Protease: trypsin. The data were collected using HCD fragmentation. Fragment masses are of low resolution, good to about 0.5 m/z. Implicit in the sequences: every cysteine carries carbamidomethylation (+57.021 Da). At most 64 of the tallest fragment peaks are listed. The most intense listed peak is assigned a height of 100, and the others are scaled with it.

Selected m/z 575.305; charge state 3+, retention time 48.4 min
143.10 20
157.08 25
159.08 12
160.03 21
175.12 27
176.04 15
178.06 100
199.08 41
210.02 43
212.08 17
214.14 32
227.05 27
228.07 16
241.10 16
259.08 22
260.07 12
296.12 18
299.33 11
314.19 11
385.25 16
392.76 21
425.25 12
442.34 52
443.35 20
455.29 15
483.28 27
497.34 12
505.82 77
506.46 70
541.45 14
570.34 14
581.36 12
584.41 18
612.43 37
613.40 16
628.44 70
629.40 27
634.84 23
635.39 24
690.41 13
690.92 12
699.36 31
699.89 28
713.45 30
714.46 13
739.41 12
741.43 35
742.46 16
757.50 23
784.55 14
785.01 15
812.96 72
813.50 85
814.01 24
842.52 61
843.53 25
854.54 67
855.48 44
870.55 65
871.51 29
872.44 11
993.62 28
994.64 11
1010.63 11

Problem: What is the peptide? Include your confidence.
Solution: {"RVGGLEEEPESVGPLR": "high"}

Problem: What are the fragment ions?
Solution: {"y6+": 628.44, "y8+": 854.54, "b8+": 870.55, "y4+": 442.34, "y8+ isotope": 855.48, "b6+": 612.43, "b7+": 741.43, "a7+": 713.45, "b8+ isotope": 871.51, "b5+ or y9-H2O++": 483.28, "y1+": 175.12, "y6+ isotope": 629.40, "b3++ or y1-H2O+": 157.08, "y7+": 757.50, "y4+ isotope": 443.35, "a6+": 584.41, "b7+ isotope": 742.46, "b6+ isotope": 613.40, "y3+": 385.25, "y5+": 541.45, "y15++": 784.55}

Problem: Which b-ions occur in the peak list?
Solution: b6, b7 and b8.

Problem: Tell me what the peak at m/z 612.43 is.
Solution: m/z 612.43 is assigned as b6+, that is, the first 6 residues (RVGGLE), charge 1+.

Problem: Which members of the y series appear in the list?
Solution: y1, y3, y4, y5, y6, y7, y8 and y15.

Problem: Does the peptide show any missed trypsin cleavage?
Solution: 1, C-terminal to R1.